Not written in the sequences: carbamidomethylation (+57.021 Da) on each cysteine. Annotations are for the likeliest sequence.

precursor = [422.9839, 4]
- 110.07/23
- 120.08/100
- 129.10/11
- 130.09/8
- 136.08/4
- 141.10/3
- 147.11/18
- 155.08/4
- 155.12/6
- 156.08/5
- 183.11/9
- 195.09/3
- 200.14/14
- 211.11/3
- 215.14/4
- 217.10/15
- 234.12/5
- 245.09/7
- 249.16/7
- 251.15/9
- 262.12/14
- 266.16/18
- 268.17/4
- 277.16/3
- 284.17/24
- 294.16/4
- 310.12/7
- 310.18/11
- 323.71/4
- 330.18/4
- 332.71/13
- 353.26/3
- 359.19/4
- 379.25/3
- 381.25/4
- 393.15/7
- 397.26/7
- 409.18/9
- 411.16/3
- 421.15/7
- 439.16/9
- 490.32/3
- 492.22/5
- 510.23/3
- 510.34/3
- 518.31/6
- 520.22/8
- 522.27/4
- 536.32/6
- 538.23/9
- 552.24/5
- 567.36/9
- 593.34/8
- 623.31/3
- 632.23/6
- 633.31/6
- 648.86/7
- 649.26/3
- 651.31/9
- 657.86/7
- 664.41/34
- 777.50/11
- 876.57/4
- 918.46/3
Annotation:
147.11	y1
284.17	y2
397.26	y3
510.34	y4
567.36	y5
664.41	y6
332.71	y6^2
777.50	y7
876.57	y8
593.34	y11^2
657.86	y12^2
262.12	b2
129.10	y1-H2O
130.09	y1-NH3
266.16	y2-H2O
379.25	y3-H2O
648.86	y12-H2O^2
245.09	b2-NH3
234.12	a2
155.08	internal-PG
195.09	internal-GH
251.15	internal-IH
268.17	internal-LPG
294.16	internal-GHV
310.12	internal-DGH
381.25	internal-LPGL
409.18	internal-DGHV
439.16	internal-EDGH
518.31	internal-PGLIH
110.07	imm H
120.08	imm F
Top hit: FNIEDGHVLPGLIHK (high)
Mods: none | Formula: C78H121N21O21 | Precursor mass error: +1.1 ppm | Protein match: GDP-L-fucose synthase (GFUS, Q13630) | Taxon: Homo sapiens

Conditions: The sample analysed here came from Homo sapiens. Method used for fragmentation: HCD.